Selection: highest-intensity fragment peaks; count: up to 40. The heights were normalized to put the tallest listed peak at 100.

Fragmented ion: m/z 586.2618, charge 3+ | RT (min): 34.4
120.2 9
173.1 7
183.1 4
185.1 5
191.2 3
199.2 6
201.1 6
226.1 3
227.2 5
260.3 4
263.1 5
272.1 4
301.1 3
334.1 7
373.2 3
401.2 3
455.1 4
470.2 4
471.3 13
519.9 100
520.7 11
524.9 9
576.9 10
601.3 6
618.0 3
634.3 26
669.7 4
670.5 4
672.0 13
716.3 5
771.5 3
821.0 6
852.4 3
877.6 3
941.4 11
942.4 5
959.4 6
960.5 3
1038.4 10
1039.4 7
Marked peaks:
y4 470.2
y6 716.3
y8 941.4
y8 2+ 471.3
y9 1038.4
y9 2+ 519.9
y10 2+ 576.9
b2 201.1
b3 272.1
b2-H2O 183.1
b4-H2O 401.2
a2 173.1
Imm-F 120.2
y8 isotope 942.4
y9 isotope 1039.4
Best hit: EAAFDANPPQMDSHAR (0.98)
Formula: C73H109N23O26S | Monoisotopic mass: 1755.7635 Da | Share of listed intensity explained: 57% | Bond coverage: 7 of 15 | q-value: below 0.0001 | From protein: EP300 interacting inhibitor of differentiation 2B (Eid2b, E9Q2Y0) | Organism: Mus musculus | Order taken from the database: E1-A2, F4-A6, P9-Q10, M11-D12, S13-R16

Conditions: The material is from Mus musculus. Experimental condition: strain: Swiss; material: brain synaptic membrane fraction; time: postnatal day 15. Protein digestion was performed with trypsin. Measured on Orbitrap Fusion (HCD). The fragment scans are low resolution (about ±0.5 m/z).